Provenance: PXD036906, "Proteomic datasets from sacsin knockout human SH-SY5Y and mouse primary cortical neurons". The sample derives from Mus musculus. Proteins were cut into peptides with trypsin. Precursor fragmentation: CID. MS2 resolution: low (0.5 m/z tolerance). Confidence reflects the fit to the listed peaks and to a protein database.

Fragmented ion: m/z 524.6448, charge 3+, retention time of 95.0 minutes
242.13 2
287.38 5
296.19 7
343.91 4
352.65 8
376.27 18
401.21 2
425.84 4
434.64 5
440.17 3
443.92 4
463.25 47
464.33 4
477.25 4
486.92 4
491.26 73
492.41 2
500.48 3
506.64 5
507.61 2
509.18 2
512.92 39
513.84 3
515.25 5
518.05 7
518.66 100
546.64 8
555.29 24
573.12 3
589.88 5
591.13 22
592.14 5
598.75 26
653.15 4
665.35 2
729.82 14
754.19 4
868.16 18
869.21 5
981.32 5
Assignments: y3(2+) = 296.19; y4(2+) = 352.65; y1 = 376.27; b5(2+) = 434.64; y2 = 463.25; y2+i = 464.33; b6(2+) = 491.26; prec-H2O(3+) = 518.66; b7(2+) = 555.29; y3 = 591.13; y3+i = 592.14; b8(2+) = 598.75; b3 = 653.15; b4 = 754.19; b5 = 868.16; b5+i = 869.21; b6 = 981.32
Putative peptide: (+229.16)-LYFTNLQSK(+229.16) [0.99]
PTMs: a TMT 6/10/11-plex tag on the N-terminus and a TMT 6/10/11-plex tag on K9
Molecular formula: C68[13C]8H120N14[15N]2O19
Theoretical neutral mass: 1570.9125 Da
Intensity explained: 74%
Measured neutral mass: 1570.913 Da
Order taken from the database: L1-F3